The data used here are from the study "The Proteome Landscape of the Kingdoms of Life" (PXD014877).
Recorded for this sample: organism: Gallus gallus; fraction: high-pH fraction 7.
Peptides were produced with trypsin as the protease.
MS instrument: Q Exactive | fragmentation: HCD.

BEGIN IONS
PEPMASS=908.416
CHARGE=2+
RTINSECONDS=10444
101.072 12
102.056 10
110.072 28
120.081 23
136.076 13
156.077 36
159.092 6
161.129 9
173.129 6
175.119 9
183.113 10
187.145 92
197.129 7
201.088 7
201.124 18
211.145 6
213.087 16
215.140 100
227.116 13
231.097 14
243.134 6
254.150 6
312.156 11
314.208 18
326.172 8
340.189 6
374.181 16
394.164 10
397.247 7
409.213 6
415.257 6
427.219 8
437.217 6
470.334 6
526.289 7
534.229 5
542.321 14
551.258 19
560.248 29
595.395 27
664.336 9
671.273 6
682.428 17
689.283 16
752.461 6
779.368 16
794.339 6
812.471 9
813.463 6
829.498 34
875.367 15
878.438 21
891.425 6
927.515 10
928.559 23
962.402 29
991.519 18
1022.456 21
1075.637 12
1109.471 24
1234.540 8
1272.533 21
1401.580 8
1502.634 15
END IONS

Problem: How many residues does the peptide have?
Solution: 15 amino acid residues.

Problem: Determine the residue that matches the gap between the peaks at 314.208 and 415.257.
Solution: The difference is 101.049, which corresponds to threonine (T), residue mass 101.048.

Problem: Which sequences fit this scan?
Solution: {"TLVTEYFSWEGEFAH": "99%"}

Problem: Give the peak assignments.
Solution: 102.056 = imm. E, 110.072 = imm. H, 120.081 = imm. F, 136.076 = imm. Y, 156.077 = y1, 159.092 = imm. W, 173.129 = VT-CO internal, 183.113 = VT-H2O internal, 187.145 = a2, 197.129 = b2-H2O, 201.124 = VT internal, 213.087 = TE-H2O internal, 215.140 = b2, 227.116 = y2, 231.097 = TE internal, 314.208 = b3, 374.181 = y3, 394.164 = TEY internal, 397.247 = b4-H2O, 415.257 = b4, 526.289 = b5-H2O, 560.248 = y5, 671.273 = y6-H2O, 689.283 = y6, 875.367 = y7, 962.402 = y8, 1109.471 = y9, 1272.533 = y10, 1401.580 = y11, 1502.634 = y12

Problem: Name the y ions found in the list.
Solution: y1, y2, y3, y5, y6, y7, y8, y9, y10, y11 and y12.